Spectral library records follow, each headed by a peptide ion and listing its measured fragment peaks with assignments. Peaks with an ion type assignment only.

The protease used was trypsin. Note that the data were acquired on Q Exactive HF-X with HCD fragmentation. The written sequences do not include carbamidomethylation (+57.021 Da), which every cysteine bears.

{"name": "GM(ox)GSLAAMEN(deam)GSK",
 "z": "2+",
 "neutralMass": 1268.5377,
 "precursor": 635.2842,
 "peak_list": [[129.104, 100, "y(1)-H2O"], [130.088, 6, "y(1)-NH3"], [141.068, 5, "b(2)-CH4SO"], [147.115, 12, "y(1)"], [205.067, 9, "b(2)"], [216.138, 53, "y(2)-H2O"], [666.287, 6, "y(6)"], [737.320, 11, "y(7)"], [808.360, 15, "y(8)"], [921.447, 6, "y(9)"], [1065.503, 13, "y(11)"]]}
Probability correct: 85%